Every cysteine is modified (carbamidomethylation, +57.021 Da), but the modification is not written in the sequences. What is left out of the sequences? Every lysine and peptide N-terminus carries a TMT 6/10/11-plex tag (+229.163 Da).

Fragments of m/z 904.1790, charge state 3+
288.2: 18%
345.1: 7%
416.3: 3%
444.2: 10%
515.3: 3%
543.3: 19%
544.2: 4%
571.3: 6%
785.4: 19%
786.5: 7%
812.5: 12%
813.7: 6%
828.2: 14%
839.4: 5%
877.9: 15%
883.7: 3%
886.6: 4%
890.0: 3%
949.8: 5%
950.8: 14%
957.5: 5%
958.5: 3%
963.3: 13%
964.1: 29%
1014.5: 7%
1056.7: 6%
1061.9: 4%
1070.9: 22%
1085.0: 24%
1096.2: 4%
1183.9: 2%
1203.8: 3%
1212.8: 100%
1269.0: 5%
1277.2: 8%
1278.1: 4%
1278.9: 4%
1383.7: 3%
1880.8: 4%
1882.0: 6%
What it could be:
#1 DVVPGDICLVKVGDTIPADLR [0.99]
Calculated monoisotopic mass: 2709.5141 Da
Error: +0.4 ppm
Explained intensity: 53%
Order taken from the database: P4-D6, I7-K11, G13-D14, P17-D19
Fragment assignments:
y2 +LR 288.2
y5 +PAD 571.3
y7 +TI 785.4
y9 +GD 957.5
y10 +V 1056.7
y18^2 1085.0
y20^2 +VV 1183.9
b1 +D 345.1
b2 +V 444.2
b3 +V 543.3
b6 +PGD 812.5
b11^2 828.2
b12^2 +V 877.9
b14^2 +GD 963.3
b15^2 +T 1014.5
b16^2 +I 1070.9
b20^2 1269.0
y15-NH3 1882.0
a2 416.3
a3 515.3
b3 iso1 544.2
y7 iso1 786.5
y9 iso1 958.5

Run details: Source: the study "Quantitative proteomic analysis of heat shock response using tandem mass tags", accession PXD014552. Sample from Saccharomyces cerevisiae. Fragment masses are of low resolution, good to about 0.5 m/z.